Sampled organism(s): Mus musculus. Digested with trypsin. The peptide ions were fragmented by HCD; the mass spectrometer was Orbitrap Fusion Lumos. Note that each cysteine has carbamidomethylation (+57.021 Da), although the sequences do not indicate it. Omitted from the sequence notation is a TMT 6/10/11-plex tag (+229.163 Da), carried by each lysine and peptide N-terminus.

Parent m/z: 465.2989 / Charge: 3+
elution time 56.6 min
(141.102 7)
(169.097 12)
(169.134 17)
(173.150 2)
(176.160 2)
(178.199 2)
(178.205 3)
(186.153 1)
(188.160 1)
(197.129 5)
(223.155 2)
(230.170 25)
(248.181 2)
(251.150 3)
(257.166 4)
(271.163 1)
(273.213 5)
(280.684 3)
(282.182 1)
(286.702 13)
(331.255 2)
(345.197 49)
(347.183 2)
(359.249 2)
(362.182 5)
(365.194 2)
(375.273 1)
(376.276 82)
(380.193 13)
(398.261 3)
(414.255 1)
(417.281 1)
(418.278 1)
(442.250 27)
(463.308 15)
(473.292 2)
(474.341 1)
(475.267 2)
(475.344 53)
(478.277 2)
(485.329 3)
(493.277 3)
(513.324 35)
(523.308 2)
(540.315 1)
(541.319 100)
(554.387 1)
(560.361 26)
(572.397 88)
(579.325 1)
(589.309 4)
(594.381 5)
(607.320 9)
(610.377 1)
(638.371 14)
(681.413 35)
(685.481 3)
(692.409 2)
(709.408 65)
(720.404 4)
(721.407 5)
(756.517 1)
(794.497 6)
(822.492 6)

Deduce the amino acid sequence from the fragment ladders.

Precursor m/z = 465.2989, charge = 3+, neutral mass = 1392.875 Da.

From the C-terminus, the y series, with water plus one proton (19.018) as its origin:
y1 376.276: +357.258 = K(+229.16)
y2 475.344: +99.068 = V
y3 572.397: +97.053 = P
y4 685.481: +113.084 = L/I
y5 756.517: +71.036 = A
Subtract the last y ion from the whole peptide (MH+): 637.37 = a gap, left open

b series | from N-terminus | start H+ (1.007):
b1 345.197: +344.190 = D with the terminal +229.16
b2 442.250: +97.053 = P
b3 541.319: +99.069 = V
b4 638.371: +97.052 = P
b5 709.408: +71.037 = A
b6 822.492: +113.084 = L/I
The gap from the last b ion to the whole peptide (MH+, less water) is 553.38, which corresponds to a gap, left open

Sequence matched: DPVPALPVK (theoretical mass 1392.875 Da). Note that the steps do not separate L from I.

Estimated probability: 0.99
Interpreted peaks:
541.319 → b3
572.397 → y3
376.276 → y1
709.408 → b5
475.344 → y2
345.197 → b1
681.413 → a5
513.324 → a3
442.250 → b2
230.170 → tag ion
169.134 → PV-CO internal
638.371 → b4
286.702 → y3^2
169.097 → PA internal
141.102 → PA-CO internal
822.492 → b6
794.497 → a6
197.129 → PV internal
685.481 → y4
359.249 → y1-NH3
523.308 → b3-H2O
554.387 → y3-H2O
610.377 → a4
282.182 → PAL internal
756.517 → y5
414.255 → a2